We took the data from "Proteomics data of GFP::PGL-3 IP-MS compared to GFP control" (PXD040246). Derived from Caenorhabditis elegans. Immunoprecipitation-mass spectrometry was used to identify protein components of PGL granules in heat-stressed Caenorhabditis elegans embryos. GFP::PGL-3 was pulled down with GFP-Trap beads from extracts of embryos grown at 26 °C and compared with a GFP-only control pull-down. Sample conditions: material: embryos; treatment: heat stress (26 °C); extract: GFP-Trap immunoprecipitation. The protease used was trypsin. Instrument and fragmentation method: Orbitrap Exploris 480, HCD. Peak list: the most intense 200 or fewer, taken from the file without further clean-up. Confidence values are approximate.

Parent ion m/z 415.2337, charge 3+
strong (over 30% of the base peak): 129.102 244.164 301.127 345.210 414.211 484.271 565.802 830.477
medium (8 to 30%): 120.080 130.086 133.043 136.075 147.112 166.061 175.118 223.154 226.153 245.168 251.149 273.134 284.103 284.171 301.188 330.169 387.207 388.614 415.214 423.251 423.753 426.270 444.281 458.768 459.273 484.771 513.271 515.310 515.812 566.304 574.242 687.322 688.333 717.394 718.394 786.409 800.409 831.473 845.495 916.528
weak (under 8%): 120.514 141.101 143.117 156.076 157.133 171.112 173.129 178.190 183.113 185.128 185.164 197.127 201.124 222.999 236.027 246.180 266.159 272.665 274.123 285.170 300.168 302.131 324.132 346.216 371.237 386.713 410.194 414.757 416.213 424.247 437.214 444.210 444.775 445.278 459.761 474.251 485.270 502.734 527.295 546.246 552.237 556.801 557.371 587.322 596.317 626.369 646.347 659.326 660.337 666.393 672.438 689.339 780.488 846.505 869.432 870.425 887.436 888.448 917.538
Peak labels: [(129.102, "y1-H2O"), (130.086, "y1-NH3"), (133.043, "immonium C(cam)"), (136.075, "immonium Y"), (147.112, "y1"), (173.129, "internal VT-CO"), (183.113, "internal VT-H2O"), (201.124, "internal VT"), (223.154, "internal HL-CO"), (226.153, "y2-H2O"), (244.164, "y2"), (245.168, "y2 isotope"), (251.149, "internal HL"), (273.134, "internal YH-CO"), (274.123, "internal LC[Carbamidomethyl]"), (301.127, "internal YH"), (302.131, "internal YH isotope"), (345.210, "y3"), (346.216, "y3 isotope"), (387.207, "internal LC[Carbamidomethyl]I"), (414.211, "internal YHL"), (415.214, "internal YHL isotope"), (416.213, "internal YHL 2nd isotope"), (426.270, "y4-H2O"), (444.281, "y4"), (484.271, "y8²⁺"), (484.771, "y8²⁺ isotope"), (485.270, "y8²⁺ 2nd isotope"), (527.295, "b4"), (556.801, "y9-H2O²⁺"), (565.802, "y9²⁺"), (566.304, "y9²⁺ isotope"), (574.242, "internal YHLC[Carbamidomethyl]"), (659.326, "a5"), (687.322, "b5"), (717.394, "y6"), (718.394, "y6 isotope"), (800.409, "b6"), (830.477, "y7"), (831.473, "y7 isotope")]
Hits:
1. IYHLC[Carbamidomethyl]IVTPK [very strong]
Modified residues: carbamidomethylation on C5
Elemental formula: C58H94N14O14S
Monoisotopic mass: 1242.6795 Da
Error: -0.2 ppm
Matched intensity: 61%
From protein: Protein MAK10 homolog (natc-1, O17003)
Location: 393-402
Taxon: Caenorhabditis elegans
Neutral mass: 1242.679 Da